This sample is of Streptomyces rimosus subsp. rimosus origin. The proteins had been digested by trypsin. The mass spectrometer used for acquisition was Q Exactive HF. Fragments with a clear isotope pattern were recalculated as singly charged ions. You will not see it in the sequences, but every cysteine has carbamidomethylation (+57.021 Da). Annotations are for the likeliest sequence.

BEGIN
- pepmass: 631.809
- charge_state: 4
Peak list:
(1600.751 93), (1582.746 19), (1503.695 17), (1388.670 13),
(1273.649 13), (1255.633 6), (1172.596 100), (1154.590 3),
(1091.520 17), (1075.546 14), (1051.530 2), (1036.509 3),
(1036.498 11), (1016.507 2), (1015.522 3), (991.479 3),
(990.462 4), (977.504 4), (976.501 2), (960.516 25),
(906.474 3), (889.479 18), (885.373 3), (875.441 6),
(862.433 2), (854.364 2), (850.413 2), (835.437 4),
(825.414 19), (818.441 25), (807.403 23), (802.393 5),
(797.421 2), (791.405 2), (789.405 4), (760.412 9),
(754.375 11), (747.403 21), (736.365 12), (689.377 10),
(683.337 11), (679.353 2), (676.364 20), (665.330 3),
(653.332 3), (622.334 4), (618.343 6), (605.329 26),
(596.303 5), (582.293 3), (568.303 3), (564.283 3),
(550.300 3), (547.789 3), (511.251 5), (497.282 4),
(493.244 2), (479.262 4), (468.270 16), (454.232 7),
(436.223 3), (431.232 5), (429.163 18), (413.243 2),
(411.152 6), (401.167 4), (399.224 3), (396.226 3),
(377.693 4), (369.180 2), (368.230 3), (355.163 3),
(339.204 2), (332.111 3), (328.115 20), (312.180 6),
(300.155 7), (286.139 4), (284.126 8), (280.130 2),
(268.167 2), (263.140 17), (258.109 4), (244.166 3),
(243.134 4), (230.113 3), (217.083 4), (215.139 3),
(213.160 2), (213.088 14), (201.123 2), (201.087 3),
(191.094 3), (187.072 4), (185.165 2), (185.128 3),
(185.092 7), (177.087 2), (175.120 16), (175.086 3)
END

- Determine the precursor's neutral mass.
  2523.207 Da. Working: subtract the proton mass 1.00728 from the m/z, then multiply by 4.

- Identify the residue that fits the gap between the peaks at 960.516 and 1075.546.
  Delta = 115.030; match: aspartate (D) (residue mass 115.027).

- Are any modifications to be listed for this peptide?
  No, nothing to report.

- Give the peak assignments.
  y12 (1172.596), y16 (1600.751), y5 (605.329), y10 (960.516), y8 (818.441), b10-H2O (807.403), y7 (747.403), PDD internal (328.115), y6 (676.364), b10 (825.414), y16-H2O (1582.746), y9 (889.479), PDDT internal (429.163), y15 (1503.695), y1 (175.120), y4 (468.270), PD internal (213.088), y11 (1075.546), y13 (1273.649), y14 (1388.670), b9-H2O (736.365), b9 (754.375), b8 (683.337), PDA internal (284.126), PGLAD internal (454.232), PD-CO internal (185.092), LAD internal (300.155), y2 (312.180), y13-H2O (1255.633), AD internal (187.072), b6-H2O (479.262), ADA internal (258.109), DT internal (217.083), DDT internal (332.111), PDAA internal (355.163), b11-H2O (906.474), y12-H2O (1154.590), b7-H2O (550.300), b3 (230.113), b8-H2O (665.330), LA internal (185.128), y17(2+) (850.413), PGL internal (268.167), PGLA internal (339.204), a10 (797.421)

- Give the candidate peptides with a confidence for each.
  TAGPGLADAAVPDDTPDAAAAAHGVHR
Match probability: 99%

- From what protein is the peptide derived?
  Calcineurin-like phosphoesterase (SRIMR7_05435, A0ABY3YV91), residues 19 to 45.